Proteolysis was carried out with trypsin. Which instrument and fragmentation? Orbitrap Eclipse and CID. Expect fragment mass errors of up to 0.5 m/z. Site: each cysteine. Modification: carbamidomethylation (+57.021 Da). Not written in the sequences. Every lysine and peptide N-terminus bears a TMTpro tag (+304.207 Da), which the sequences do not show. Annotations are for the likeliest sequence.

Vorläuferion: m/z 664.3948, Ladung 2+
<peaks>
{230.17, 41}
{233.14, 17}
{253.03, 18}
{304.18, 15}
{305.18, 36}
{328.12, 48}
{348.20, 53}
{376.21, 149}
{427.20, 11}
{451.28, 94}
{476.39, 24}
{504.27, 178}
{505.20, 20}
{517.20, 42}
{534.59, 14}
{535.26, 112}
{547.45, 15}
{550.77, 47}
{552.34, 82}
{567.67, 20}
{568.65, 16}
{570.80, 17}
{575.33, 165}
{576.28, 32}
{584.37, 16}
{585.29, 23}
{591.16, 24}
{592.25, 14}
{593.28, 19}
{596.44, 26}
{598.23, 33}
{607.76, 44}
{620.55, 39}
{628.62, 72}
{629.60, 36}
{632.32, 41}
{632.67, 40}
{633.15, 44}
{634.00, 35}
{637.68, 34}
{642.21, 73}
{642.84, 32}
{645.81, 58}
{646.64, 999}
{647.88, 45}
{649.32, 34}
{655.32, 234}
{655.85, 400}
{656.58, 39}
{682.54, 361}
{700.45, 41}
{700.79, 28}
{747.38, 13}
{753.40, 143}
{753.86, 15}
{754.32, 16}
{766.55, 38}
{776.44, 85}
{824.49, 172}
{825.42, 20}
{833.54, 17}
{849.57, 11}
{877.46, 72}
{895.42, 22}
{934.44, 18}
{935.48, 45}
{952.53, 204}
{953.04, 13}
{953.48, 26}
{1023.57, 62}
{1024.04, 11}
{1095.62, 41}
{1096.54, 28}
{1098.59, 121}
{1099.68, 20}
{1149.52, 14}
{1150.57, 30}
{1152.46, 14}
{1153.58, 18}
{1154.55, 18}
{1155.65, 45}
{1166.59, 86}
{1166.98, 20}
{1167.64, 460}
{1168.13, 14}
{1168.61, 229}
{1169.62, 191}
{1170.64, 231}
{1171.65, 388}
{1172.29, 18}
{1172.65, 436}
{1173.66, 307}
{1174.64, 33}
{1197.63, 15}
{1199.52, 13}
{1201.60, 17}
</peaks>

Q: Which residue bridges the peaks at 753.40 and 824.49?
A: Difference 71.09, in line with alanine (A) (residue mass 71.04).

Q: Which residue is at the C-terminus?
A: K, that is, lysine.

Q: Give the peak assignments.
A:
451.28	y1
552.34	y2
753.40	y4
824.49	y5
952.53	y6
376.21	b1
504.27	b2
575.33	b3
776.44	b5
877.46	b6
535.26	y2-NH3
649.32	y3-NH3
935.48	y6-NH3
348.20	a1
476.39	a2
655.85	p-H2O++
505.20	b2 isotope
576.28	b3 isotope
825.42	y5 isotope

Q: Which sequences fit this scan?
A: AQASNTK - 98%

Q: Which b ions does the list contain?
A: b1, b2, b3, b5 and b6.

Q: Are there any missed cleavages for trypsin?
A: None.

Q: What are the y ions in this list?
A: y1, y2, y4, y5 and y6.